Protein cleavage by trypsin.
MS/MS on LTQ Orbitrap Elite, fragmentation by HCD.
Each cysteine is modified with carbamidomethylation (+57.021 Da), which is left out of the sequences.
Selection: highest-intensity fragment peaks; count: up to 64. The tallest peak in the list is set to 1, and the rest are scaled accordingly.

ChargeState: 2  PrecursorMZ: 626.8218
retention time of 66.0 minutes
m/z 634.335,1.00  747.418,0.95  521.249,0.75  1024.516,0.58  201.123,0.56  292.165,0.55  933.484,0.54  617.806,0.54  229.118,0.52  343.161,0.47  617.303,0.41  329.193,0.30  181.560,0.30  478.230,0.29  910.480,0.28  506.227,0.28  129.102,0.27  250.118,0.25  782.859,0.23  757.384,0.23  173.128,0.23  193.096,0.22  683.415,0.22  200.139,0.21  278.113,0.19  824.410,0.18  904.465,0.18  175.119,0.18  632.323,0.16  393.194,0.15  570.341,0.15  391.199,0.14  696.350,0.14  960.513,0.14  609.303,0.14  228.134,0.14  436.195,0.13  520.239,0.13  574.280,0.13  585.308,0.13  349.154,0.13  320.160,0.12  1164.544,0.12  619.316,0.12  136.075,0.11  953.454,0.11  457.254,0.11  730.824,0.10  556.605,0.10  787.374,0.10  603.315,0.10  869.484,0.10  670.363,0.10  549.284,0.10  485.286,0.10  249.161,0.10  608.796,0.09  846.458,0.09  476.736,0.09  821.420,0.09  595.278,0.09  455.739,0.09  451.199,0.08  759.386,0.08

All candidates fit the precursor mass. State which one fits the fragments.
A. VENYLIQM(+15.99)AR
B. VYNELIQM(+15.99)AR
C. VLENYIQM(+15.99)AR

The answer is A.

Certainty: almost certain
Fragment ions:
imm(Y): 136.08
y1: 175.12
a2: 201.12
b2: 229.12
internal-NY-CO: 250.12
internal-NY: 278.11
y3-CH4SO: 329.19
b3: 343.16
internal-NYL: 391.20
y3: 393.19
y7²⁺: 455.74
y4-CH4SO: 457.25
a4: 478.23
b4: 506.23
internal-ENYL: 520.24
y4: 521.25
y5-NH3: 617.30
b5: 619.32
y5: 634.34
y6-CH4SO: 683.42
y6: 747.42
y7: 910.48
y8: 1024.52